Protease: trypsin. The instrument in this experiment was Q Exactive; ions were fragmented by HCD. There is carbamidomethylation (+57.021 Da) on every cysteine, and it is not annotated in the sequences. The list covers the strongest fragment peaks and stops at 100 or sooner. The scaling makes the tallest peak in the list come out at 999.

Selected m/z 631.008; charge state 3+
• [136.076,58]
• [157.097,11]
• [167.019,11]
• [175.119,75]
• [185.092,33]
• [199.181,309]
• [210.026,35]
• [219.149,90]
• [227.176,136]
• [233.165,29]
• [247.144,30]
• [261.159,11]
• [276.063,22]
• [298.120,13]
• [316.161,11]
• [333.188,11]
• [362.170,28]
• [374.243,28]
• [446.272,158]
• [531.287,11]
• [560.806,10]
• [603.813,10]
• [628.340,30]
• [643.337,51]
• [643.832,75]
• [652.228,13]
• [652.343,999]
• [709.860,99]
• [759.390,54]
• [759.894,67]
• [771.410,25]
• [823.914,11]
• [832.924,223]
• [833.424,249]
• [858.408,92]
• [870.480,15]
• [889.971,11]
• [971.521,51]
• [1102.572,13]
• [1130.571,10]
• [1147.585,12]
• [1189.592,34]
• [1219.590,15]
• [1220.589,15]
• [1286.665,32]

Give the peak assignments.
175.119 [y1 +R] | 333.188 [y3 +TG] | 446.272 [y4 +I] | 603.813 [y11²⁺] | 652.343 [y12²⁺ +P] | 709.860 [y13²⁺ +D] | 759.390 [y14²⁺ +V] | 832.924 [y15²⁺ +F] | 227.176 [b2 +II] | 374.243 [b3 +F] | 316.161 [y3-NH3] | 771.410 [y7-NH3] | 870.480 [y8-NH3] | 971.521 [y9-NH3] | 1102.572 [y10-NH3] | 1189.592 [y11-NH3] | 643.337 [y12-H2O²⁺] | 643.832 [y12-NH3²⁺] | 823.914 [y15-H2O²⁺] | 199.181 [a2] | 157.097 [internal PS-CO] | 185.092 [internal PS] | 219.149 [internal FV-CO] | 233.165 [internal IF-CO] | 247.144 [internal FV] | 261.159 [internal IF] | 362.170 [internal FVD] | 759.894 [y14²⁺ iso1] | 833.424 [y15²⁺ iso1]

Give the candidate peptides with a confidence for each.
IIFVDPSMTVRADITGR, 99%

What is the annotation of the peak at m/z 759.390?
The m/z 759.390 peak is y14²⁺, meaning the last 14 residues (VDPSMTVRADITGR), charge 2+.

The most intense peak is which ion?
Ion: y12²⁺. m/z: 652.343. Corresponds to the last 12 residues (PSMTVRADITGR), charge 2+.